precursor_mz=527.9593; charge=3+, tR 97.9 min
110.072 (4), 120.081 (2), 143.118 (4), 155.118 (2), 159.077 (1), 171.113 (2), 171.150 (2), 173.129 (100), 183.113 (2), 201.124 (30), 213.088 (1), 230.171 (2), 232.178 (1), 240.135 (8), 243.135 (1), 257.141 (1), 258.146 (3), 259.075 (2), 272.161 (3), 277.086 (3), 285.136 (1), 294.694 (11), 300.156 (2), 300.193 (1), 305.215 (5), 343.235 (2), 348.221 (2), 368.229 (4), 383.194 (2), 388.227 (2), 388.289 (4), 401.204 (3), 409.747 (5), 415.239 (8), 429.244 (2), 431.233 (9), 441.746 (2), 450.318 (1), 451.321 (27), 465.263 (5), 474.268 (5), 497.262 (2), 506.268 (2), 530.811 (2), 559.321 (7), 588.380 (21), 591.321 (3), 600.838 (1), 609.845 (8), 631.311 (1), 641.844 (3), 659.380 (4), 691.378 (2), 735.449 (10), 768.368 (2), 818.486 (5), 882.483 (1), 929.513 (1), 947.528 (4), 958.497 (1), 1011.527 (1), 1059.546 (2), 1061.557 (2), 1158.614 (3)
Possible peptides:
* TVVTGIEM[Oxidation]FHK[TMTpro] (near certain)
Formula: C65[13C]7H117N15[15N]2O20S; Theoretical neutral mass: 1580.8557 Da; Error: +0.2 ppm; Share of listed intensity explained: 83%; Bonds covered: 8 of 10; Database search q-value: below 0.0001; Observed mass: 1580.856 Da
Assigned peaks: [(451.321, "y1 +K[TMTpro]"), (588.380, "y2 +H"), (294.694, "y2^2"), (735.449, "y3 +F"), (368.229, "y3^2"), (882.483, "y4 +M[Oxidation]"), (441.746, "y4^2"), (1011.527, "y5 +E"), (506.268, "y5^2"), (591.321, "y7^2 +GI"), (641.844, "y8^2 +T"), (691.378, "y9^2 +V"), (201.124, "b2 +TV"), (300.193, "b3 +V"), (818.486, "y4-CH4SO"), (409.747, "y4-CH4SO^2"), (947.528, "y5-CH4SO"), (474.268, "y5-CH4SO^2"), (497.262, "y5-H2O^2"), (559.321, "y7-CH4SO^2"), (609.845, "y8-CH4SO^2"), (659.380, "y9-CH4SO^2"), (183.113, "b2-H2O"), (173.129, "a2"), (143.118, "int. GI-CO"), (159.077, "int. TG"), (171.113, "int. GI"), (240.135, "int. VTG-H2O"), (243.135, "int. IE"), (257.141, "int. FH-CO"), (258.146, "int. VTG"), (259.075, "int. EM[Oxidation]-H2O"), (272.161, "int. TGI"), (277.086, "int. EM[Oxidation]"), (285.136, "int. FH"), (300.156, "int. GIE"), (401.204, "int. TGIE"), (110.072, "Imm-H"), (120.081, "Imm-F"), (305.215, "whole tag")]

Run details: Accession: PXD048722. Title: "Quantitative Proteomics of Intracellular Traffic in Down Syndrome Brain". Species of origin: Mus musculus. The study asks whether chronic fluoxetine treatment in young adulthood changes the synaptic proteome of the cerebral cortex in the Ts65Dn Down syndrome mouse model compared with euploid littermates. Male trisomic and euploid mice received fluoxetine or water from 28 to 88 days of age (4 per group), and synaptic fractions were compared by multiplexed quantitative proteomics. The sample: strain: Ts65Dn x B6C3F1 offspring; material: cerebral cortex synaptic fraction; extract: Triton-insoluble synaptic fraction. The digestion used trypsin. Note that the instrument was Orbitrap Fusion.